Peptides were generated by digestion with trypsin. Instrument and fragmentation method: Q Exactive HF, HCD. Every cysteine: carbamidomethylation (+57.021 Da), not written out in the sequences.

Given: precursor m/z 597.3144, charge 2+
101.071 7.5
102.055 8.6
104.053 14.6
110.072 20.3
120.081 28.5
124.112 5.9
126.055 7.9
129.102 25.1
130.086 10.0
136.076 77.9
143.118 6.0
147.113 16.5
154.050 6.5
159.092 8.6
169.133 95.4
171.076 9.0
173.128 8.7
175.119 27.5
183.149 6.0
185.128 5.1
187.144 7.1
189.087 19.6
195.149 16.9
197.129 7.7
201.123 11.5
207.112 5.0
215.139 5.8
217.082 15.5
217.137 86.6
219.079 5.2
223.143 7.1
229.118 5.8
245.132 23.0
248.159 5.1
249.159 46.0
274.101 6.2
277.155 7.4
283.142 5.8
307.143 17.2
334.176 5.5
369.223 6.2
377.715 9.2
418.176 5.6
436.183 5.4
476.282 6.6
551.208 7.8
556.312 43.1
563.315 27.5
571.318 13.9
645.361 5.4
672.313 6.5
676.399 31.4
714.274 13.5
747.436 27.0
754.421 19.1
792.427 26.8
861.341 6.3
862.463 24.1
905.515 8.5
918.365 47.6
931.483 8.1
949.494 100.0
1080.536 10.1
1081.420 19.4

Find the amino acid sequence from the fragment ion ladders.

Precursor m/z = 597.3144, charge = 2+, neutral mass = 1192.614 Da.

Stepping through the y ions from the C-terminus, beginning from water plus a proton (19.018):
y1 175.119: +156.101 = R
y? 476.282: +301.163 = an open gap
y? 563.315: +87.033 = S
y? 676.399: +113.084 = L/I
y? 747.436: +71.037 = A
y? 862.463: +115.027 = tentatively D
y? 949.494: +87.031 = S
y? 1080.536: +131.042 = M
Between the last y ion and the whole peptide (MH+): 113.09 = L/I

Putting the steps together: LMS(115.027 Da)ALS(301.163 Da)R. This is not a full sequence. L stands for leucine or isoleucine, which have the same mass.

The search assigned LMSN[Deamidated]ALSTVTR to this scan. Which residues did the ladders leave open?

- N[Deamidated]: calculated 115.027, observed 115.027
- TVT: calculated 301.164, observed 301.163
Its calculated mass is 1192.612 Da, and the precursor gives 1192.614.

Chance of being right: 99%
Annotation: Imm-M at 104.053 | y1 at 175.119 | a2 at 217.137 | b2 at 245.132 | SN[Deamidated]A internal at 274.101 | y4 at 476.282 | y5 at 563.315 | y6 at 676.399 | y7 at 747.436 | y8 at 862.463 | y9-H2O at 931.483 | y9 at 949.494 | y10 at 1080.536